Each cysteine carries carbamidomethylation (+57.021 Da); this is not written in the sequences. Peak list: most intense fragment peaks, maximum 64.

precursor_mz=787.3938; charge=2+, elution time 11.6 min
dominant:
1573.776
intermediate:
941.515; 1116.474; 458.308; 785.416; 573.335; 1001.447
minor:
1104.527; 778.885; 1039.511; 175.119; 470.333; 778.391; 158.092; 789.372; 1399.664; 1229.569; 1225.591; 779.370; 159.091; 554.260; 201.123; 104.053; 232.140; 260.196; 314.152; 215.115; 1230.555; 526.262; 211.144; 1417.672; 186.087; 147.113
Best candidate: LSMWDRPDDLIGR
Confidence in the match: 0.99
Matched intensity: 91%
Measured neutral mass: 1572.773 Da
Stretches of unproven order: L1-S2, M3-D5, P7-D8
Interpreted peaks:
imm. M: 104.053
y1-NH3: 158.092
imm. W: 159.091
y1: 175.119
b2: 201.123
y2-NH3: 215.115
y2: 232.140
b3-H2O: 314.152
y4: 458.308
y5: 573.335
parent-H2O 2+: 778.391
parent-NH3 2+: 778.885
y7: 785.416
b6: 789.372
y8: 941.515
b8: 1001.447
y9-NH3: 1039.511
b9: 1116.474
y10-NH3: 1225.591
b10: 1229.569
b12: 1399.664
parent: 1573.776

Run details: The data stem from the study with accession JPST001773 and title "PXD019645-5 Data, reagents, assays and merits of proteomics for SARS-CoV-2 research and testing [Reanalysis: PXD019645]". The protease used was trypsin. Acquisition was done on Orbitrap Fusion Lumos.